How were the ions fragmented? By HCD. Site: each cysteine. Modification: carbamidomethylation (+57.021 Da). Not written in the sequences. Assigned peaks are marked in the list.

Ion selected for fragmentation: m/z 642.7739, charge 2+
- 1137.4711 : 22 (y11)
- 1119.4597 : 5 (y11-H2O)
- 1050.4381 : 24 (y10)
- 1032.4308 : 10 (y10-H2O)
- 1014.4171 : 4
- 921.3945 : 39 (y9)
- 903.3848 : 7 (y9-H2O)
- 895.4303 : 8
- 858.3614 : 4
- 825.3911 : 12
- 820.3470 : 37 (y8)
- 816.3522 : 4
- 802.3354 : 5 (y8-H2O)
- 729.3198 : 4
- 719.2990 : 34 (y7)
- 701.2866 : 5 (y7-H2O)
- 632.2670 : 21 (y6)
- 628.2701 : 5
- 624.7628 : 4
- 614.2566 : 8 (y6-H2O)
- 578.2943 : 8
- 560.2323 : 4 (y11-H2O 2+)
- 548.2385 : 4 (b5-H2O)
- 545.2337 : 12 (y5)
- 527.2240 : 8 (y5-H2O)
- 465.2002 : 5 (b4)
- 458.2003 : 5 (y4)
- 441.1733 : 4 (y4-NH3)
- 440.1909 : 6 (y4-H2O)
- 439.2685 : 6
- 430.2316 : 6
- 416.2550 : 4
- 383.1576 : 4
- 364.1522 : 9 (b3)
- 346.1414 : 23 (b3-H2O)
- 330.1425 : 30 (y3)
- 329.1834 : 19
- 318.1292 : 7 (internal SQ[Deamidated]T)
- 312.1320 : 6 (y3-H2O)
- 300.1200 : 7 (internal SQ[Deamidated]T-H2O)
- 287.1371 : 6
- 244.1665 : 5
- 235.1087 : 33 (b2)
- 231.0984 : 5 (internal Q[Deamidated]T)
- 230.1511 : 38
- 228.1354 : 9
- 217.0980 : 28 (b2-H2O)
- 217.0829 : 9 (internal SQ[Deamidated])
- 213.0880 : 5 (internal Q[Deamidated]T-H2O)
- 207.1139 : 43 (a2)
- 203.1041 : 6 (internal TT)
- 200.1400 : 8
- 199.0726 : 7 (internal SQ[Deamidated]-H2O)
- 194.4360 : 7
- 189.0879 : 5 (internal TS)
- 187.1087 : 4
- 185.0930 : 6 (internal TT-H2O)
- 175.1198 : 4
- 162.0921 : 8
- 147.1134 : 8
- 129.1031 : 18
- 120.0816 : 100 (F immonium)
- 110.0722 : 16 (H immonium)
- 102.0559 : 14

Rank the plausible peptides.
{"FSQ[Deamidated]TTSSSQHSS": 0.99}